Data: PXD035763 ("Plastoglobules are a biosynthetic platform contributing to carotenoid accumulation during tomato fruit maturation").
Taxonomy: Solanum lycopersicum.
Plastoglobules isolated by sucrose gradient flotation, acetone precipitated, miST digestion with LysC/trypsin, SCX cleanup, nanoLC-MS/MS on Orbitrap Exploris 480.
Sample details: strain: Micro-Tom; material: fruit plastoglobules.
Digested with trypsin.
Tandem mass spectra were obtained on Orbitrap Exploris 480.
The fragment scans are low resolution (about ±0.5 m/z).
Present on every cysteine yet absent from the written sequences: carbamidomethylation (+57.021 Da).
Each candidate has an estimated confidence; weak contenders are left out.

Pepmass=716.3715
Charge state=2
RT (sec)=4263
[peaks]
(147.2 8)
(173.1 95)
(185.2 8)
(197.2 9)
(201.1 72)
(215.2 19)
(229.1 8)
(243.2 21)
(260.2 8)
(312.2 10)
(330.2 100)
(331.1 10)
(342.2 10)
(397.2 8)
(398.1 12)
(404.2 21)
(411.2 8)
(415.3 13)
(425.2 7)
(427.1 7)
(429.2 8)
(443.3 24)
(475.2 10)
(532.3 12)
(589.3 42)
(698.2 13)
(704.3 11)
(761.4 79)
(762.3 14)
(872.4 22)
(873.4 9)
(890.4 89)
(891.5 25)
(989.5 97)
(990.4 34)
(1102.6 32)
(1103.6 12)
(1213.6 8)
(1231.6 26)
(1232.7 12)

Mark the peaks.
147.2 → y1
173.1 → a2
201.1 → b2
243.2 → y2-NH3
260.2 → y2
312.2 → b3-H2O
330.2 → b3
404.2 → y4
415.3 → a4
425.2 → b4-H2O
443.3 → b4
475.2 → y5
532.3 → y6
589.3 → y7
704.3 → y8
761.4 → y9
762.3 → y9 isotope
872.4 → y10-H2O or a9
890.4 → y10
891.5 → y10 isotope
989.5 → y11
990.4 → y11 isotope
1102.6 → y12
1103.6 → y12 isotope
1213.6 → y13-H2O
1231.6 → y13
1232.7 → y13 isotope

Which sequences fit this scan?
  SIEIVEGDGGAGSIK 99%

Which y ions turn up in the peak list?
y1, y2, y4, y5, y6, y7, y8, y9, y10, y11, y12 and y13.

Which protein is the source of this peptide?
Bet v I/Major latex protein domain-containing protein (A0A3Q7I9H4), residues 158 to 172; it is shared, with other genes numbering 1.

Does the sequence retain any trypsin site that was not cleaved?
None were missed.

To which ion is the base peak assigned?
The peak at m/z 330.2 comes from b3, that is, the first 3 residues (SIE), charge 1+.